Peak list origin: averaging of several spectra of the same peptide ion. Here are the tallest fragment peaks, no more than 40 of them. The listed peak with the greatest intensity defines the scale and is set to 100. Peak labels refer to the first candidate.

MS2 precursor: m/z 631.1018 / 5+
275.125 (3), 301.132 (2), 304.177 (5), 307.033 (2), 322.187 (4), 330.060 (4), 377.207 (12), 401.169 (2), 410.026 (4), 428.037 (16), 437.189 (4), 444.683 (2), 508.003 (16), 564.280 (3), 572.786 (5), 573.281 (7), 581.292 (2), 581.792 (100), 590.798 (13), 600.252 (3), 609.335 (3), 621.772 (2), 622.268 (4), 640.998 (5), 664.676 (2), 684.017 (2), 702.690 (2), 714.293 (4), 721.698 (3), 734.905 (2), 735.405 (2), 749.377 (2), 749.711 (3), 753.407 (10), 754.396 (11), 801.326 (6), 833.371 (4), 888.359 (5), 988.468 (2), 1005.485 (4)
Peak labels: 437.189 (y4), 600.252 (y5), 714.293 (y6), 801.326 (y7), 401.169 (y7(2+)), 888.359 (y8), 444.683 (y8(2+)), 1005.485 (y30(3+)), 322.187 (b3), 609.335 (b6), 734.905 (b14(2+)), 640.998 (b18(3+)), 664.676 (b19(3+)), 702.690 (b21(3+)), 721.698 (b22(3+)), 304.177 (b3-H2O), 735.405 (b14(2+) iso1)
Proposed peptide: HAISTVVPSRPVSHHSNNAGGGTSSNYHHGS
Reliability: fairly high, 90%
Mods: none; Molecular formula: C131H199N47O45; Theoretical neutral mass: 3150.4728 Da; Source protein: RNA-binding protein Hfq (hfq, P0A6X3)

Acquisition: Sample from Escherichia coli. Ions fragmented via HCD.